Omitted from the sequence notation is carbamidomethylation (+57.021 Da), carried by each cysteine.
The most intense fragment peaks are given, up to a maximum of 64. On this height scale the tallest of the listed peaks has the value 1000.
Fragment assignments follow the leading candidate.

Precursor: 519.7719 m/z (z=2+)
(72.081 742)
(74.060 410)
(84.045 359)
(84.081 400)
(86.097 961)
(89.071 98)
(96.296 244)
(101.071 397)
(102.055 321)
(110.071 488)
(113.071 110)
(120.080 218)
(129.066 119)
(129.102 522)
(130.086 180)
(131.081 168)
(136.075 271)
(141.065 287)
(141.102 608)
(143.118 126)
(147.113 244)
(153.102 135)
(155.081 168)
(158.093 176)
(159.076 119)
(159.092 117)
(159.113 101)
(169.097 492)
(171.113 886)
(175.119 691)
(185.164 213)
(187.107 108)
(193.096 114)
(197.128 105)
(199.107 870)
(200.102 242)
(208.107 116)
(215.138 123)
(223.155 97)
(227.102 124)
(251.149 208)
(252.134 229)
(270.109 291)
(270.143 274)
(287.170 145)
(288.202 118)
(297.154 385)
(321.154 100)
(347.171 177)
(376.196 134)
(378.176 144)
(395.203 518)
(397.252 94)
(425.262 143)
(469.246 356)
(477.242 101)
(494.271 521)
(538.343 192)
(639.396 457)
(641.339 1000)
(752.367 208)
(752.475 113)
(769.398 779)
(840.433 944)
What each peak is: 175.119 y1 +R | 395.203 y3 +GY | 494.271 y4 +V | 641.339 y5 +F | 769.398 y6 +Q | 840.433 y7 +A | 469.246 y8²⁺ +P | 199.107 b2 +TP | 270.143 b3 +A | 158.093 y1-NH3 | 321.154 y2-NH3 | 378.176 y3-NH3 | 477.242 y4-NH3 | 752.367 y6-NH3 | 252.134 b3-H2O | 74.060 a1 | 171.113 a2 | 141.102 PA-CO internal | 169.097 PA internal | 200.102 AQ internal | 297.154 PAQ internal | 347.171 AQF internal | 72.081 V immonium | 84.045 Q-NH3 immonium | 101.071 Q immonium | 120.080 F immonium | 136.075 Y immonium
Best match: TPAQFVGYR [0.99]
Mods: none; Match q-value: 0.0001; Protein match: Malate synthase G (glcB, P37330); Protein positions: 212-220; Taxon: Escherichia coli

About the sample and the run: The sample comes from Escherichia coli. Proteins were subjected to digestion with trypsin. Mass spectrometer Q Exactive, fragmentation HCD.